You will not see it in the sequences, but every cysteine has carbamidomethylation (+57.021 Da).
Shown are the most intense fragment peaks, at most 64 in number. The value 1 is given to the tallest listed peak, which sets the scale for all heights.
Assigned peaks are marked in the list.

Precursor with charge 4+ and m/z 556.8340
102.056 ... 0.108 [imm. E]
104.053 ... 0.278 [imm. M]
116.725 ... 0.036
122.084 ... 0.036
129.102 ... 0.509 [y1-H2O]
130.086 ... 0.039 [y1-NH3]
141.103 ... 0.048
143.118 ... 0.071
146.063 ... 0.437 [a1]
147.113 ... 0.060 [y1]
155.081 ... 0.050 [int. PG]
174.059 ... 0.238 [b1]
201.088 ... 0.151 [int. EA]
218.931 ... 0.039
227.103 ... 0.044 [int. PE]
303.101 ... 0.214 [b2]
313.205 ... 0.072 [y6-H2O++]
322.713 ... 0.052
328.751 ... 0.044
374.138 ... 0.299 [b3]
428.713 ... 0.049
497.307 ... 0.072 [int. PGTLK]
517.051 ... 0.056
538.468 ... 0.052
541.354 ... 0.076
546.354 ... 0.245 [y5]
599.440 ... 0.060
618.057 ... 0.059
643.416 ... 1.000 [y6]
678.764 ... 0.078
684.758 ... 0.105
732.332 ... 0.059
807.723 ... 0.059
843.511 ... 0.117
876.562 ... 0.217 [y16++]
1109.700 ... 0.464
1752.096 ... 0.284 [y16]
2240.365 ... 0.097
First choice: [Acetyl]-MEAVPEKKKKVATVPGTLKK 90%
Precursor error: +2.0 ppm | Backbone bonds with an ion: 7 of 19 | Protein: Large ribosomal subunit protein uL30 (Rpl7, P14148) | Location: 1-20 | Order not fixed by the main ion series: P5-V14, G16-K19

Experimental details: Source organism: Mus musculus. FACS-sorted cells or tissue homogenised in 6 M guanidine HCl, 80% acetonitrile precipitation, HLB µElution SPE, reduction and alkylation; nano-flow LC-MS/MS on Q Exactive Plus, data-dependent acquisition, PEAKS identification. Data were acquired on peptides that had not been treated with a protease.